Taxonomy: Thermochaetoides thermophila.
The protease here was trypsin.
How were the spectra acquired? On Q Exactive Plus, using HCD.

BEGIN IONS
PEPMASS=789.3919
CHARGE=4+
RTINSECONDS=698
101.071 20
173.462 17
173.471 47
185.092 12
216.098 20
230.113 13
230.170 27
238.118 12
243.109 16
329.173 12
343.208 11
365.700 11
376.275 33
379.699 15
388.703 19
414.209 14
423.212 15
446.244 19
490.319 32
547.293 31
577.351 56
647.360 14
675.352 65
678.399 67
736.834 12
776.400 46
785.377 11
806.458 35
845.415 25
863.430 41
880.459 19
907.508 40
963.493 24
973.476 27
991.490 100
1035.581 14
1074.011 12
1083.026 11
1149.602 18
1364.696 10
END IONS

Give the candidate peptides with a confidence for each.
(tmt)-SETQTSQPSASSQNQSQNQTQTSNK(tmt)
Confidence: strong, 90%

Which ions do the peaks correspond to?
{"101.071": "imm Q", "185.092": "internal PS", "216.098": "internal SQ", "230.113": "internal TQ", "230.170": "whole tag", "243.109": "internal QN", "376.275": "y1", "446.244": "b2", "490.319": "y2", "547.293": "b3", "577.351": "y3", "647.360": "a4", "675.352": "b4", "678.399": "y4", "776.400": "b5", "806.458": "y5", "845.415": "b6-H2O", "863.430": "b6", "907.508": "y6", "963.493": "a7", "973.476": "b7-H2O", "991.490": "b7", "1074.011": "y18-NH3 2+", "1149.602": "y8", "1364.696": "y10"}